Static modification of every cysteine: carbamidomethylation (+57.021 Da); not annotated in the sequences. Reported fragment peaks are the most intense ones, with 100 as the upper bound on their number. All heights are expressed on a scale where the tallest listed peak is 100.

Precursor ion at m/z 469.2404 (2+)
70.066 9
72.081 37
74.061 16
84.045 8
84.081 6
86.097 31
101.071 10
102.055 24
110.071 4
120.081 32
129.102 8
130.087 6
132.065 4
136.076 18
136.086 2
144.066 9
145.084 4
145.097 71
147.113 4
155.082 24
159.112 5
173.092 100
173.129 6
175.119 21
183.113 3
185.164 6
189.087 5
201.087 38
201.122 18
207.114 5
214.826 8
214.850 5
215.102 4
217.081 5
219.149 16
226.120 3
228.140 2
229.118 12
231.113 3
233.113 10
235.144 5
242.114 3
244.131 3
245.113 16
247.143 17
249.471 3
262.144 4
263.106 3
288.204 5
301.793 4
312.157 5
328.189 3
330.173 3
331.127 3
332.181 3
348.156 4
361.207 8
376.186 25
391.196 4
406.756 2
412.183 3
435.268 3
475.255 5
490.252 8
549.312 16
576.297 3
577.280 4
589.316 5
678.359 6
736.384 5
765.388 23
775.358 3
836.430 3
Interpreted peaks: 175.119 (y1); 288.204 (y2); 435.268 (y3); 549.312 (y4); 678.359 (y5); 765.388 (y6); 836.430 (y7); 173.092 (b2); 155.082 (b2-H2O); 242.114 (b3-H2O); 74.061 (a1); 145.097 (a2); 189.087 (internal SE-CO); 217.081 (internal SE); 331.127 (internal SEN); 84.045 (imm. E-H2O); 86.097 (imm. L/I); 102.055 (imm. E); 120.081 (imm. F)
Peptide candidates:
* TASENFLR, high, 99%
PTMs: none; Calculated monoisotopic mass: 936.4665 Da; Source protein: Neuronal membrane glycoprotein M6-a (Gpm6a, P35802); Location: 193-200; Taxon: Mus musculus; Observed mass: 936.466 Da; Order not shown by the fragments: none

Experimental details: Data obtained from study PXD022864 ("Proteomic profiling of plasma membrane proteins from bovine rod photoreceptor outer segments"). Species listed for the study: Bos taurus and Mus musculus. Experimental condition: material: retina serial section; section number: 1. The protease here was trypsin. Note that the data were acquired on Q Exactive HF with HCD fragmentation.